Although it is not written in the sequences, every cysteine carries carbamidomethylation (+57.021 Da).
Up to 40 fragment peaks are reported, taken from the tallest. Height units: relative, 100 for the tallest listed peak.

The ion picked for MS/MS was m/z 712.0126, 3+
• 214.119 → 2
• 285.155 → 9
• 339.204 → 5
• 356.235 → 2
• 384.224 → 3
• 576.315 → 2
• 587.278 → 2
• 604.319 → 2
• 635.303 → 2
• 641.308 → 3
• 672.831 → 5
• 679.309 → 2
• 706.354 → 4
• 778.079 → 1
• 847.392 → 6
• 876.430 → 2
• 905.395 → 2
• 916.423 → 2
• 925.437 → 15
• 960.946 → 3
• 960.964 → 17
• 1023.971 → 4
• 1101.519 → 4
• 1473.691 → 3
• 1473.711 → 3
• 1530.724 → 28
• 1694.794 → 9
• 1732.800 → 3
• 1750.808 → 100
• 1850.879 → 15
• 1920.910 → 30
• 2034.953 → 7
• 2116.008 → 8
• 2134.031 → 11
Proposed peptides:
#1 VNAVGYGESRPVADN[+0.9840]ATAEGR, 0.85
Mass error: +3.4 ppm
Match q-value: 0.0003
Labelled peaks:
m/z 214.12: b2
m/z 285.16: b3
m/z 384.22: b4
m/z 576.32: a6
m/z 587.28: b6-NH3
m/z 604.32: b6
m/z 672.83: y13^2
m/z 847.39: y16^2
m/z 905.40: y9
m/z 916.42: y18-H2O^2
m/z 925.44: y18^2
m/z 960.96: y19^2
m/z 1101.52: y11
m/z 1473.69: y14
m/z 1530.72: b15
m/z 1732.80: y17-H2O
m/z 1750.81: y17
m/z 1920.91: y19
m/z 2034.95: y20
m/z 2134.03: precursor

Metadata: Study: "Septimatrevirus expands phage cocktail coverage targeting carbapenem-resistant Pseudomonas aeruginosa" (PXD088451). The proteins underwent trypsin digestion. For these measurements the instrument was timsTOF HT.